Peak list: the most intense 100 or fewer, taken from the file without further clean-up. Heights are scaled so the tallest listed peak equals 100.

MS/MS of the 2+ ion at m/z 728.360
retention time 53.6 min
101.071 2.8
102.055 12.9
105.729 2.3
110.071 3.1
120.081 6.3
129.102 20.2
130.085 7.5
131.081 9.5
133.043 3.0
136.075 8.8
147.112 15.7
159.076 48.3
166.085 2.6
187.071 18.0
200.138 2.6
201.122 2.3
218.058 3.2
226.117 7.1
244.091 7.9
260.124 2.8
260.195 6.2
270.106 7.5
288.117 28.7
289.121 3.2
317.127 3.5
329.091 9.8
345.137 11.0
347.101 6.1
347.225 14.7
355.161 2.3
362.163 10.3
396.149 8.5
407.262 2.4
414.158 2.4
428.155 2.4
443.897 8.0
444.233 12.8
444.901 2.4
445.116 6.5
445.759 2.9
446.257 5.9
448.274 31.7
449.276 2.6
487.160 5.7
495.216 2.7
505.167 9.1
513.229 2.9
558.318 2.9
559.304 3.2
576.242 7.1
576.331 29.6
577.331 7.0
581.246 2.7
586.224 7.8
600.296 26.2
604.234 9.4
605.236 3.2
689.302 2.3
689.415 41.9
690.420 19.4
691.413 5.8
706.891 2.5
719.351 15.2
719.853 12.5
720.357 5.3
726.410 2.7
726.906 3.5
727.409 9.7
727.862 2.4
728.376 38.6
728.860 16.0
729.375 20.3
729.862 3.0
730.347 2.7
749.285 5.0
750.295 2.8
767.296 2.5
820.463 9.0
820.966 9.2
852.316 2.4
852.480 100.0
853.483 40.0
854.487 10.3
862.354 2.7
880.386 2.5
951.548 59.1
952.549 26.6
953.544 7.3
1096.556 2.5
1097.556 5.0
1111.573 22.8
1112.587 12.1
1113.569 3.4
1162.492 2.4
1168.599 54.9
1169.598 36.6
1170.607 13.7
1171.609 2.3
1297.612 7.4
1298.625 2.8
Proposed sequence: TGEGC[Carbamidomethyl]VYLQTSLK
Confidence: 99%
Explained intensity: 74% | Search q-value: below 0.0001 | Order taken from the database: T1-G2
Explained peaks:
| m/z | ion |
|---|---|
| 852.480 | y7 |
| 951.548 | y8 |
| 1168.599 | y10 |
| 159.076 | b2 |
| 689.415 | y6 |
| 853.483 | y7 isotope |
| 1169.598 | y10 isotope |
| 448.274 | y4 |
| 576.331 | y5 |
| 288.117 | b3 |
| 952.549 | y8 isotope |
| 1111.573 | y9 |
| 129.102 | y1-H2O |
| 690.420 | y6 isotope |
| 187.071 | internal GE |
| 147.112 | y1 |
| 719.351 | p-H2O++ |
| 347.225 | y3 |
| 1170.607 | y10 2nd isotope |
| 102.055 | Imm-E |
| 719.853 | p-H2O++ isotope |
| 345.137 | b4 |
| 854.487 | y7 2nd isotope |
| 329.091 | internal EGC[Carbamidomethyl]-H2O |
| 131.081 | a2 |
| 604.234 | b6 |
| 505.167 | b5 |
| 136.075 | Imm-Y |
| 244.091 | internal GEG |
| 586.224 | b6-H2O |
| 130.085 | y1-NH3 |
| 270.106 | b3-H2O |
| 953.544 | y8 2nd isotope |
| 576.242 | a6 |
| 577.331 | y5 isotope |
| 260.195 | y2 |
| 347.101 | internal EGC[Carbamidomethyl] |
| 487.160 | b5-H2O |
| 720.357 | p-H2O++ 2nd isotope |
| 749.285 | b7-H2O |
| 317.127 | internal GC[Carbamidomethyl]V |
| 218.058 | internal GC[Carbamidomethyl] |
| 289.121 | b3 isotope |
| 559.304 | y5-NH3 |
| 605.236 | b6 isotope |
| 133.043 | Imm-C(cam) |
| 558.318 | y5-H2O |
| 750.295 | b7-H2O isotope |
| 101.071 | Imm-Q |
| 260.124 | a3 |
| 449.276 | y4 isotope |
| 767.296 | b7 |
| 880.386 | b8 |
| 1171.609 | y10 3rd isotope |
| 201.122 | internal SL |

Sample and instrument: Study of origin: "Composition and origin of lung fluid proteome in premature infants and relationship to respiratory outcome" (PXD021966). The sample was obtained from Homo sapiens. Sample conditions: material: tracheal aspirate; clinical group: intubated premature infant with lung injury. Cleaved with trypsin. For these measurements the instrument was Q Exactive and fragmentation was done by HCD.